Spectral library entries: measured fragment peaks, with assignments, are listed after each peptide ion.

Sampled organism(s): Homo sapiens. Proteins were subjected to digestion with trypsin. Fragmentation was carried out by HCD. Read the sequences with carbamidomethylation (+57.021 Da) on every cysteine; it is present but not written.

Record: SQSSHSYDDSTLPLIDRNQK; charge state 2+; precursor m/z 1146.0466
216.097		15 b2
225.097		16 int SH
303.128		7 b3
312.128		7 int SSH
399.160		7 int SSHS
481.215		12
499.224		29 a5
509.208		19 b5-H2O
527.219		35 b5
545.313		41 y4
586.256		8 a6
596.239		13 b6-H2O
614.250		27 b6
660.340		21 y5
759.304		13 b7-H2O
773.423		10 y6
777.314		8 b7
855.463		13
892.338		16 b8
951.463		9 y16^2+
951.967		12 y16^2+ iso1
966.536		13 y8-NH3
983.560		100 y8
1007.363		23 b9
1038.492		7 y18^2+
1096.642		16 y9
1128.525		10
1137.036		14 parent-H2O^2+
1137.538		22 parent-NH3^2+
1177.431		10 b11-H2O
1195.443		10 b11
1197.693		12 y10
1284.721		37 y11
1290.513		15 b12-H2O
1308.531		15 b12
1399.747		27 y12
1514.777		26 y13
1677.839		26 y14
1764.866		35 y15
1902.942		7
Confidence: near certain, 99%

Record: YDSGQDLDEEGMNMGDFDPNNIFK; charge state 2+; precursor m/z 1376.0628
101.071		4 Q immonium
120.080		4 F immonium
129.102		5 y1-H2O
136.075		12 Y immonium
138.054		12
147.112		5 y1
204.086		10
273.118		6 int SGQ
279.096		6 b2
294.181		31 y2
301.113		4 int GQD
388.145		13 int DSGQ
407.264		5 y3
439.229		6 int PNNI
503.171		4
521.307		5 y4
551.209		5 b5
616.255		4
648.226		6 b6-H2O
666.235		13 b6
715.375		4 y6-NH3
732.402		100 y6
761.304		6 b7-H2O
779.318		5 b7
830.324		4
847.424		15 y7
894.345		9 b8
994.494		14 y8
1005.372		4 b9-H2O
1023.389		5 b9
1109.517		10 y9
1166.547		27 y10
1297.581		5 y11
1411.617		14 y12
1599.674		16 y14
1600.687		17 y14 iso1
1601.657		5
1857.741		9
2039.840		3
2465.129		4
Confidence: near certain, 99%

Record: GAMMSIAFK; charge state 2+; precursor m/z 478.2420
70.066		9
72.082		6
84.045		2
84.082		8 K-NH3 immonium
86.097		33 L/I immonium
101.072		37 a2
104.053		100 M immonium
120.081		5 F immonium
127.087		5
129.066		21 b2
129.103		12 y1-H2O
130.087		2 y1-NH3
136.076		6
147.114		13 y1
175.090		3
175.119		9
187.090		11
190.073		2
201.122		4 int SI
215.085		8
219.079		2 int MS
235.093		10 int MM-CO
240.098		3
260.107		11 b3
263.090		2 int MM
272.161		8 int SIA
276.170		2 y2-H2O
290.147		4
294.152		2
294.181		15 y2
301.188		9
314.155		2 int MSI-H2O
332.164		5 int MSI
365.219		15 y3
403.190		5
403.232		11
516.316		6
565.335		32 y5
696.376		31 y6
827.414		8 y7
Confidence: near certain, 99%

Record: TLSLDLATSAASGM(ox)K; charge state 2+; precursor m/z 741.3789
173.128		12 int LS-CO
187.144		100 a2
201.124		18 int LS
215.139		50 b2
281.050		4
284.161		33 b3-H2O
299.063		15
302.171		23 b3
316.151		21 int SLD
351.171		17 y3
369.249		4
374.204		11 y4-CH4SO
397.245		13 b4-H2O
411.226		4
438.200		36 y4
482.260		5
494.260		22
509.238		30 y5
512.275		18 b5-H2O
516.279		5 y6-CH4SO
530.284		24 b5
565.300		15
580.275		20 y6
583.307		9
603.308		11 y7-CH4SO
607.347		10
625.356		11 b6-H2O
667.307		37 y7
678.382		9
696.393		11 b7-H2O
704.363		19
768.354		76 y8
775.397		16 y9-CH4SO
821.387		6 y9-H2O
839.393		62 y9
952.479		30 y10
1003.517		4
1067.505		37 y11
1180.587		13 y12
1267.619		28 y13
Confidence: near certain, 99%